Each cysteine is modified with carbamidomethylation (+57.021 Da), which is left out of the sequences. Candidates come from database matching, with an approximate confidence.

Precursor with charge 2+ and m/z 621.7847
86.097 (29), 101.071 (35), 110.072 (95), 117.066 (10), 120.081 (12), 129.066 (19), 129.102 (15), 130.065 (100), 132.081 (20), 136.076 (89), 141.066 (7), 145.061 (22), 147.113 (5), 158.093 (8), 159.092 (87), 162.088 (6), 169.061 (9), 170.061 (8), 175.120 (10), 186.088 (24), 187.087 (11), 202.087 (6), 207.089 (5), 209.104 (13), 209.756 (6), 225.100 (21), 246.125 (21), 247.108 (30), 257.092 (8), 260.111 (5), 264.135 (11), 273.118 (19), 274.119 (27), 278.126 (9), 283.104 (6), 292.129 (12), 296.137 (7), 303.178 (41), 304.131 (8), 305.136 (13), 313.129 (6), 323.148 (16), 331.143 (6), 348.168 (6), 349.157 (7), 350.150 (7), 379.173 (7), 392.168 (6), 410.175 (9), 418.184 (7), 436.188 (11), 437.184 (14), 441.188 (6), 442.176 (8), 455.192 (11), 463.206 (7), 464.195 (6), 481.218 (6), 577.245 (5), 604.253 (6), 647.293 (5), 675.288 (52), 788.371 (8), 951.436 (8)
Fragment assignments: {"imm. Y": 136.08, "y5": 675.29, "y2": 303.18, "a1": 101.07, "imm. L/I": 86.10, "b2-18": 274.12, "b3-18": 437.18, "b2": 292.13, "a2": 264.14, "b3": 455.19, "y1": 175.12, "y7": 951.44, "y1-17": 158.09, "y6": 788.37}
Peptide call: QYYIPCDQR
Reliability: near certain
Chemical formula: C54H79N15O17S | Calculated mass: 1241.5499 Da | Cleavages seen: 5 of 8 | Protein: RNA helicase (BN1205_051370, B6KQ13) | Position in protein: 359-367 | Measured neutral mass: 1241.555 Da | Order taken from the database: Q1-Y2, P5-D7

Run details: Biological source: Toxoplasma gondii RH. Proteolysis was carried out with trypsin. Instrument | Q Exactive.